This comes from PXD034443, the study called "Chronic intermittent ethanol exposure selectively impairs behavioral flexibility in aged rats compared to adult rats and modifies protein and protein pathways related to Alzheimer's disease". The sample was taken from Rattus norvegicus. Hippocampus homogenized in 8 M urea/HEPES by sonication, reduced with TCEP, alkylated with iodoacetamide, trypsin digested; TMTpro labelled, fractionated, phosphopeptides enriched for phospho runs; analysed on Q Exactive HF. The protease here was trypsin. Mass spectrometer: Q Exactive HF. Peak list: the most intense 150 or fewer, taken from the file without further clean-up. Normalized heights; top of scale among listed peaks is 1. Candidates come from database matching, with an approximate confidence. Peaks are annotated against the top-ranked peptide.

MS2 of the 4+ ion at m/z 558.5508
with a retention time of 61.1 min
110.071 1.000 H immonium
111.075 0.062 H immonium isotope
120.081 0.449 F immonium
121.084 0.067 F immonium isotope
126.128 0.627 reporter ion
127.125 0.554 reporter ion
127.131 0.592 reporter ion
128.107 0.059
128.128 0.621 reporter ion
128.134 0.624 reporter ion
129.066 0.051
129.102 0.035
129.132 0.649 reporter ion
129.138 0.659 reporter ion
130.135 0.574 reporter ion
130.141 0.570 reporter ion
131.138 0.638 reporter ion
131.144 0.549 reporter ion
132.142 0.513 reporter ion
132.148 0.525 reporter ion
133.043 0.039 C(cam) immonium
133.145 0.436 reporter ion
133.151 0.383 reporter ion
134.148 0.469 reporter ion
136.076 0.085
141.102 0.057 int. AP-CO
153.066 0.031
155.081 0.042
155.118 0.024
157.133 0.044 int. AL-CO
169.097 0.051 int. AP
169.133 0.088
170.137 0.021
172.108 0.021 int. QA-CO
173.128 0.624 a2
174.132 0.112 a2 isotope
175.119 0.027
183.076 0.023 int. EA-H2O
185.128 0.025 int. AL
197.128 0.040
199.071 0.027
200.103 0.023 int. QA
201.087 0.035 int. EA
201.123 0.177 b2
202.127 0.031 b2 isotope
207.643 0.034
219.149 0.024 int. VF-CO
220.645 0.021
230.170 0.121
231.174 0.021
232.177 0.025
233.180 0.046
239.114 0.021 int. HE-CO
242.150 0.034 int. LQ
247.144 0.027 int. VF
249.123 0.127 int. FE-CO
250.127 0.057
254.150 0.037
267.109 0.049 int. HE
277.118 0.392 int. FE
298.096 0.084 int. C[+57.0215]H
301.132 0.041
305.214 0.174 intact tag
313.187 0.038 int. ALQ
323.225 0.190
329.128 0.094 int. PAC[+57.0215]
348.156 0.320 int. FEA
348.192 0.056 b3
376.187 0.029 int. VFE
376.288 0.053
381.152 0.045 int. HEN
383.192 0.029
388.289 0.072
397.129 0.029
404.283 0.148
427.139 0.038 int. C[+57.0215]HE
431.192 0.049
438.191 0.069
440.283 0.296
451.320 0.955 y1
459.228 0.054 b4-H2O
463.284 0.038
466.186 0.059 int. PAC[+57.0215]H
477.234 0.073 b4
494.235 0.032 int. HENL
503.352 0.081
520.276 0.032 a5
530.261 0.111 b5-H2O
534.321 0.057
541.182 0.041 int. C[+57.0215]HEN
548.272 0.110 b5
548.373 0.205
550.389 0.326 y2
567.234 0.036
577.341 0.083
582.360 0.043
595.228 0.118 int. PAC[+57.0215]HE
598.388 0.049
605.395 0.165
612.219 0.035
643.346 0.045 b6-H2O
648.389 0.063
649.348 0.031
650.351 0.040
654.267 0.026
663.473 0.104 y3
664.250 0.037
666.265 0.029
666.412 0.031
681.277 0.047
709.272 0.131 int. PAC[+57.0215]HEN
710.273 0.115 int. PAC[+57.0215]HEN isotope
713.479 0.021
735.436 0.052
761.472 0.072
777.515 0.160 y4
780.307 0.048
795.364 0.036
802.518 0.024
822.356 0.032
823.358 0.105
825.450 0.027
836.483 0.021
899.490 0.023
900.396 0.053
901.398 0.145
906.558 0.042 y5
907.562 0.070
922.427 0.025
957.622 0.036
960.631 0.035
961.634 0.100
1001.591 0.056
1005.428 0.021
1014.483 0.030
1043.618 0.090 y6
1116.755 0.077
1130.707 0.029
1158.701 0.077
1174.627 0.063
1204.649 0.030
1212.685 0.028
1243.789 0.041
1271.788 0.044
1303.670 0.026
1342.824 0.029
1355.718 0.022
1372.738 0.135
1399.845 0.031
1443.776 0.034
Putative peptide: TVFEALQAPAC[+57.0215]HENLVK[+304.2071]
Assignment confidence: high, 99%
Next best: none
Elemental formula: C93[13C]7H160N24[15N]2O29S | Precursor mass error: +0.0 ppm | Intensity explained: 77% | Backbone bonds with an ion: 10 of 16 | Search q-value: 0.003 | Organism: Rattus norvegicus